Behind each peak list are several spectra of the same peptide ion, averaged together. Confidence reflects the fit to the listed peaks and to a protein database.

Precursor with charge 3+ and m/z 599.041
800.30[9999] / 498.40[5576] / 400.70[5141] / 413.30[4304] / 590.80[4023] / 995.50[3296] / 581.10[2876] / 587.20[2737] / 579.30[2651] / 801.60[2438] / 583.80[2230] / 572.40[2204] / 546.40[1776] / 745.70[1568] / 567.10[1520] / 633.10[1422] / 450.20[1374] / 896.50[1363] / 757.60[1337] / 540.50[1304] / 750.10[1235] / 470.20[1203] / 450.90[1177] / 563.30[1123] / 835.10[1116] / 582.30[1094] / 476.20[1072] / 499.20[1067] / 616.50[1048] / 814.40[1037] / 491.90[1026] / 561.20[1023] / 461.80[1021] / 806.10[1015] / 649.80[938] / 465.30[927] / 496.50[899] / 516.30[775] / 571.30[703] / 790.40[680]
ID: IAFKPLLLVPSLNLEK
Confidence: 0.90
Mods: none | Chemical formula: C87H147N19O21 | Explained intensity: 41%
Assigned peaks: 400.70 = y7++; 450.20 = y8++; 498.40 = b9++; 563.30 = y10++; 590.80 = b11++; 800.30 = y7; 806.10 = y14++; 896.50 = b8; 995.50 = b9

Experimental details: Source species: Schizosaccharomyces pombe. Fragmentation | CID. Fragment masses are of low resolution, good to about 0.5 m/z.